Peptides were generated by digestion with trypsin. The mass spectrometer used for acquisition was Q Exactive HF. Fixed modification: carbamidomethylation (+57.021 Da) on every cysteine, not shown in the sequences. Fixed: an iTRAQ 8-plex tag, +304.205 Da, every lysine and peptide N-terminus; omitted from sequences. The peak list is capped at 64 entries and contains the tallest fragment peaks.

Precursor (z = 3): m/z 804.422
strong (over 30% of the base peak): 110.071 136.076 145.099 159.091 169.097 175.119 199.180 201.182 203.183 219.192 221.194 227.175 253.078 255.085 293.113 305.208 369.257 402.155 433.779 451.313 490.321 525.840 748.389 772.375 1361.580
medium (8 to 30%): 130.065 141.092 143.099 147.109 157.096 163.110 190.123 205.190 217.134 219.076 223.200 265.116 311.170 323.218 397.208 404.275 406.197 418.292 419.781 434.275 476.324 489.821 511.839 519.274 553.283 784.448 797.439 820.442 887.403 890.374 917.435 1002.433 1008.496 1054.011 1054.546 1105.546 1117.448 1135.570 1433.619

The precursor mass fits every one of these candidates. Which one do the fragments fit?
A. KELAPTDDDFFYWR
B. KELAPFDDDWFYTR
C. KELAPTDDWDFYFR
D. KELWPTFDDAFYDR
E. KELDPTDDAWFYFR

KELAPFDDDWFYTR (B).

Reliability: 0.99
Fragment assignments:
| m/z | ion |
|---|---|
| 175.119 | y1 |
| 772.375 | y5 |
| 887.403 | y6 |
| 1002.433 | y7 |
| 1117.448 | y8 |
| 1361.580 | y10 |
| 369.257 | b1++ |
| 433.779 | b2++ |
| 490.321 | b3++ |
| 525.840 | b4++ |
| 820.442 | b9++ |
| 136.076 | imm. Y |
| 159.091 | imm. W |